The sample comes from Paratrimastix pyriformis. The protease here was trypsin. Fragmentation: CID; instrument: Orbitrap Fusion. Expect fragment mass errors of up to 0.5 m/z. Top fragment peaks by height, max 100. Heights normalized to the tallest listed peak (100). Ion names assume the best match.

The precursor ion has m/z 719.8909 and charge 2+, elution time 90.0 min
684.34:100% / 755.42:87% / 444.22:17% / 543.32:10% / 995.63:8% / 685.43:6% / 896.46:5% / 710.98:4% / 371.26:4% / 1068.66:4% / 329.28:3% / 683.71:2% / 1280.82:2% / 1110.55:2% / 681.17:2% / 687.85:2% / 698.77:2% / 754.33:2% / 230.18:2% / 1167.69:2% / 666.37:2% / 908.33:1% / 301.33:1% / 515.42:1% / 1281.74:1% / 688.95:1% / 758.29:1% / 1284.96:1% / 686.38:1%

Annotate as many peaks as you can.
- y3, 371.26
- y6, 684.34
- y8, 896.46
- y9, 995.63
- y10, 1110.55
- b1, 329.28
- b2, 444.22
- b3, 543.32
- b5, 755.42
- b8, 1068.66
- b9, 1167.69
- y6-H2O, 666.37
- p-H2O++, 710.98
- y6 M+1, 685.43

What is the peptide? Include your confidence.
[+229.1629]-VDVPDPSEVPR (prob. 99%)

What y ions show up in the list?
y3, y6, y8, y9 and y10.